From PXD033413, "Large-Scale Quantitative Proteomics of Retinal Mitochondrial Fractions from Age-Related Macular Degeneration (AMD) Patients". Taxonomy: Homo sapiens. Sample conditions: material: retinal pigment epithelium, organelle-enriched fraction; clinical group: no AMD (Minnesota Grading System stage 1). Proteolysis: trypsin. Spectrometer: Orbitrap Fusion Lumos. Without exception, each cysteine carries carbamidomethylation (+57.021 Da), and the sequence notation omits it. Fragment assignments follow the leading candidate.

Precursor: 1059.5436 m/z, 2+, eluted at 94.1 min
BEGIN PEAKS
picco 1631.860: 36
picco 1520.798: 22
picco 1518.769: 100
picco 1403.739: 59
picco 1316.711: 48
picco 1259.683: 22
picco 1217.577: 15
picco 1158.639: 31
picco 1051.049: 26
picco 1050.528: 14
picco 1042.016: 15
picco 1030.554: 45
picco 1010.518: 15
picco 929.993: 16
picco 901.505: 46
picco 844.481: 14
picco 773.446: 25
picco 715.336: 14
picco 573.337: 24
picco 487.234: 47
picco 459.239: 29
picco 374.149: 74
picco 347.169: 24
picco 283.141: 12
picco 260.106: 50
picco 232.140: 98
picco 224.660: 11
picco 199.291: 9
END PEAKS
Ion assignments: y2 (232.140), b2 (260.106), y3 (347.169), b3 (374.149), a4 (459.239), b4 (487.234), y5 (573.337), b6 (715.336), y7 (773.446), y8 (844.481), y9 (901.505), y18++ (929.993), y10 (1030.554), prec-H2O++ (1050.528), prec-NH3++ (1051.049), y11 (1158.639), b11 (1217.577), y12 (1259.683), y13 (1316.711), y14 (1403.739), y15 (1518.769), y16 (1631.860)
Possible sequences:
- VCNLIDSGTKEGASILLDGR, very high, 99%
Mods: only the fixed ones | Calculated monoisotopic mass: 2117.0787 Da | Mass error: -2.8 ppm | Matched intensity: 91% | Backbone bonds with an ion: 15 of 19 | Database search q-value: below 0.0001 | Protein: Methylmalonate-semialdehyde/malonate-semialdehyde dehydrogenase [acylating], mitochondrial (ALDH6A1, Q02252) | Residues: 367-386 | Taxon: Homo sapiens | Precursor neutral mass: 2117.073 Da